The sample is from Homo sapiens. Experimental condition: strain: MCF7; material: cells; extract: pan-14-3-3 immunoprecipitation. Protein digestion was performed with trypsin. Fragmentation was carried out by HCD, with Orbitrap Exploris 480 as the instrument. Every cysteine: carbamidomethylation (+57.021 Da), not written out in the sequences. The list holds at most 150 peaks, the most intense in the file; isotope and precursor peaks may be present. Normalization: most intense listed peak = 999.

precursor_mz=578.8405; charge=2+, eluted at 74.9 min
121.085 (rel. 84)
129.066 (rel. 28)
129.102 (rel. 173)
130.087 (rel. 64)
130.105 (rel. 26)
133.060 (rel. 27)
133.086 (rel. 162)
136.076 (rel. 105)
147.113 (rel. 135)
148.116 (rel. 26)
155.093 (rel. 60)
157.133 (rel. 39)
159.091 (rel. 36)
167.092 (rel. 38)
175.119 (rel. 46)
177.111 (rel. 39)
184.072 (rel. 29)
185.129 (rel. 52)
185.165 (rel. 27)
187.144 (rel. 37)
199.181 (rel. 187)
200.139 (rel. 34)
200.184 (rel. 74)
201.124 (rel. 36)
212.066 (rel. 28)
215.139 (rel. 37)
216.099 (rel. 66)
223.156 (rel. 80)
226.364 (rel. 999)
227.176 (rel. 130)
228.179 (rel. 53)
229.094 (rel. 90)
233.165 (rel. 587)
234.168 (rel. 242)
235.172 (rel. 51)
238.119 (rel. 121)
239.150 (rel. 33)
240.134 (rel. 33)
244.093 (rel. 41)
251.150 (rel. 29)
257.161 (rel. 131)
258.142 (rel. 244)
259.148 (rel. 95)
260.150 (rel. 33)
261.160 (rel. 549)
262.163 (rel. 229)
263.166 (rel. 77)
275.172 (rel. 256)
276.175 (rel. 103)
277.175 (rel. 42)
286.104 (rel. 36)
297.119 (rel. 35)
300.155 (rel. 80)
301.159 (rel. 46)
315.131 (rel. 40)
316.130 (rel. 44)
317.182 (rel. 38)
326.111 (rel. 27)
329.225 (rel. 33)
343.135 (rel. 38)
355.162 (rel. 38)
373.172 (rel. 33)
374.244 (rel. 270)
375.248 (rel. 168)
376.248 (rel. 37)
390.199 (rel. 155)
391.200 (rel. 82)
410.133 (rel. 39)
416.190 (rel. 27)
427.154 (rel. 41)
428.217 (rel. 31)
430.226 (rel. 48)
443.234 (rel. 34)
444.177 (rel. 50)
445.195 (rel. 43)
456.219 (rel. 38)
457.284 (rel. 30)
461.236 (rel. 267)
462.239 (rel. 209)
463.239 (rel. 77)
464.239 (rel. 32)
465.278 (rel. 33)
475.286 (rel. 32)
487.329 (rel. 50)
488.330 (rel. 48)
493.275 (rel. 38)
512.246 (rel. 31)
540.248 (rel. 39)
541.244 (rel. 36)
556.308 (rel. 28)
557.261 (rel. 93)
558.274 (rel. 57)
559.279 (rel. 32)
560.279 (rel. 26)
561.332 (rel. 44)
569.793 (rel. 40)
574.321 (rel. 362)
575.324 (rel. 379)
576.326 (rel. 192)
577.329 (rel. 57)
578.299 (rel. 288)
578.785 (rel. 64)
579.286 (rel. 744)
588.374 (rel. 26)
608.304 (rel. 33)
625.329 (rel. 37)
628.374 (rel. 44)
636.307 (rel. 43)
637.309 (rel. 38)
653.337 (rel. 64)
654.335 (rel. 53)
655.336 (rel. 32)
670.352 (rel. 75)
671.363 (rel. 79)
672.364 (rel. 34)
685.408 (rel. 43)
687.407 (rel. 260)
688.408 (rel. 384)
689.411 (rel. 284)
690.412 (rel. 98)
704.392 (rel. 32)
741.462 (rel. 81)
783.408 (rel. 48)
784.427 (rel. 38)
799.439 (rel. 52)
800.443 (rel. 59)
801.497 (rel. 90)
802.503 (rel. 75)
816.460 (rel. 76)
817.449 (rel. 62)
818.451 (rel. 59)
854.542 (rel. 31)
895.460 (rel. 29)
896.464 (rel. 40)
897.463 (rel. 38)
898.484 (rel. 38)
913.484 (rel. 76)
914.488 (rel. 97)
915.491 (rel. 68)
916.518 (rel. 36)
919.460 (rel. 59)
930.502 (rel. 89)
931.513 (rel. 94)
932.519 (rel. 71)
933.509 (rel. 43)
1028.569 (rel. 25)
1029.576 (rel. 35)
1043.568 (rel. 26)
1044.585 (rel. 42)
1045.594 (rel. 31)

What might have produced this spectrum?
1. LINQVNTIKN, almost certain

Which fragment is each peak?
133.06 -> y1 | 199.18 -> a2 | 227.18 -> b2 | 261.16 -> y2 | 262.16 -> y2 iso1 | 263.17 -> y2 iso2 | 374.24 -> y3 | 456.22 -> int. NQVN | 457.28 -> y4-H2O | 475.29 -> y4 | 671.36 -> y6-NH3 | 672.36 -> y6-NH3 iso1 | 688.41 -> y6 | 689.41 -> y6 iso1 | 690.41 -> y6 iso2 | 799.44 -> y7-NH3 | 816.46 -> y7 | 913.48 -> y8-NH3 | 930.50 -> y8 | 931.51 -> y8 iso1 | 932.52 -> y8 iso2 | 1043.57 -> y9

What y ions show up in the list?
y1, y2, y3, y4, y6, y7, y8 and y9.

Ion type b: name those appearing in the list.
b2.

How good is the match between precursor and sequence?
Against the calculated m/z of 578.8379, the error is +4.6 ppm.

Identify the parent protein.
Protein furry homolog-like (FRYL, O94915), residues 2852 to 2861.